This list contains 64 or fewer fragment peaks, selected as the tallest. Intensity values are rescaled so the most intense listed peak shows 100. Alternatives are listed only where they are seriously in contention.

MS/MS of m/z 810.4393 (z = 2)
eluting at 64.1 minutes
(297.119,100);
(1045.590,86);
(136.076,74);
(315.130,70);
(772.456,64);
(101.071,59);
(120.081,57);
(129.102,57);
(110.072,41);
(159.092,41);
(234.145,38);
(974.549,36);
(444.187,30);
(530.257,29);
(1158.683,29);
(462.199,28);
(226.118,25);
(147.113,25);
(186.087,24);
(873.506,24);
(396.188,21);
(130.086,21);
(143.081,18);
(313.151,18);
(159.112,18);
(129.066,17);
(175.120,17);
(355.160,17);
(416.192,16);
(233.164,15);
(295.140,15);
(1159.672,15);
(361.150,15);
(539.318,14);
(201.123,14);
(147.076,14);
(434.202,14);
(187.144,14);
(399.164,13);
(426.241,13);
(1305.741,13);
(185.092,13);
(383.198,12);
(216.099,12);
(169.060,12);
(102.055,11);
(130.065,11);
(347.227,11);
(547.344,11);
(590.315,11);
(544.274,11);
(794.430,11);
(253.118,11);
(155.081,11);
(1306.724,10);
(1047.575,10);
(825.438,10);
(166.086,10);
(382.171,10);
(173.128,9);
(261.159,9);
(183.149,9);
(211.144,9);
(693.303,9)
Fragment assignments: y1 +K (147.113); y2 +S (234.145); y3 +I (347.227); y5 +SL (547.344); y7 +PQ (772.456); y8 +T (873.506); y9 +T (974.549); y10 +A (1045.590); y11 +I (1158.683); y12 +F (1305.741); b3 +EGQ (315.130); b4 +F (462.199); y1-H2O (129.102); y1-NH3 (130.086); b2-H2O (169.060); b3-H2O (297.119); b4-H2O (444.187); a1 (102.055); a4 (434.202); int. SL-CO (173.128); int. GQ (186.087); int. SL (201.123); int. QS (216.099); int. PQ (226.118); int. FI-CO (233.164); int. FI (261.159); int. PQS-H2O (295.140); int. PQS (313.151); int. PQSLI (539.318); imm Q (101.071); imm F (120.081)
Top hit: EGQFIATTPQSLISK, very high, 99%
Mods: none | Calculated monoisotopic mass: 1618.8566 Da | Precursor mass error: +4.6 ppm | Backbone bonds with an ion: 10 of 14 | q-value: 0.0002 | Order taken from the database: E1-Q3, P9-Q10, S11-L12

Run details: The analysed material came from Drosophila melanogaster. Digestion: trypsin. Acquired on Q Exactive with HCD.